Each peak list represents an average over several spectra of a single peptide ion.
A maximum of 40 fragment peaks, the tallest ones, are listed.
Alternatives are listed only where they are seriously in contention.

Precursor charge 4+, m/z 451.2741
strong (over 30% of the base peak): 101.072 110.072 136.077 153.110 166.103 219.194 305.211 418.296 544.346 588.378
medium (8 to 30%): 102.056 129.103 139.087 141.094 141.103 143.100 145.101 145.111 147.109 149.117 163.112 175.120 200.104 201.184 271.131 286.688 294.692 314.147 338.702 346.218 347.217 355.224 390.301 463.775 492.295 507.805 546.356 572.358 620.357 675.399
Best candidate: [iTRAQ8plex]-IQELAQNIHK[iTRAQ8plex] (99%)
PTMs: an iTRAQ 8-plex tag on the N-terminus and an iTRAQ 8-plex tag on K10 | Chemical formula: C66[13C]14H136N22[15N]2O22 | Protein's organism: Escherichia coli | Residues whose order the peaks leave open: A5-I8, H9-K10
Peak assignments:
y2	588.378
y2^2	294.692
y6^2	507.805
b1	418.296
b2	546.356
b3	675.399
y5-NH3^2	463.775
y8-NH3^2	620.357
a1	390.301
AQN internal	314.147
Imm-Q	101.072
Imm-E	102.056
Imm-H	110.072
whole tag	305.211

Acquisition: The sample under study is from Escherichia coli. Ion dissociation was performed by HCD.